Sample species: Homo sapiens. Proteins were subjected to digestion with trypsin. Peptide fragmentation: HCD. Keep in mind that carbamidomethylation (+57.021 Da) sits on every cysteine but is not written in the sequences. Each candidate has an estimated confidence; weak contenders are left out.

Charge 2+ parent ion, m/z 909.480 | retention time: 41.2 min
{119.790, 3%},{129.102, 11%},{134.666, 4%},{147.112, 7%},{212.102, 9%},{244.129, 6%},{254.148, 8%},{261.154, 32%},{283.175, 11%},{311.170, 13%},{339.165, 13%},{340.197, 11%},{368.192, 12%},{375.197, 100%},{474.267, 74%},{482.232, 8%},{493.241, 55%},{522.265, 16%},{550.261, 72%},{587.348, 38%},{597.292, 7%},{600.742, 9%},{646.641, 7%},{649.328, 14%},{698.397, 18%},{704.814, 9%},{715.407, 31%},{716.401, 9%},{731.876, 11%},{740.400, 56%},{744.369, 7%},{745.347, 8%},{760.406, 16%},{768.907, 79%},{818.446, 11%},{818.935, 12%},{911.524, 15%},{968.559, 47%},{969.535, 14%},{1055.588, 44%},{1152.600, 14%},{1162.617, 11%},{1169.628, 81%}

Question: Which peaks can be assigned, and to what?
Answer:
- y1, 147.112
- y2, 261.154
- y3, 375.197
- y4, 474.267
- y5, 587.348
- y6, 715.407
- y8, 911.524
- y9, 968.559
- y10, 1055.588
- y11, 1169.628
- y15^2, 740.400
- y16^2, 768.907
- y17^2, 818.446
- b4, 339.165
- b6, 493.241
- b7, 550.261
- b8, 649.328
- y1-H2O, 129.102
- y2-NH3, 244.129
- y11-NH3, 1152.600
- y15-NH3^2, 731.876
- y16-NH3^2, 760.406
- a3, 254.148
- a4, 311.170
- a7, 522.265
- internal GPG, 212.102

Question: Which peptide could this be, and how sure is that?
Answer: {"[Gln->pyro-Glu]-QAVGPGGVNSGPVQIVNNK": "near certain"}

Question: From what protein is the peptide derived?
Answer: Prostate tumor-overexpressed gene 1 protein (PTOV1, Q86YD1), residues 238 to 256.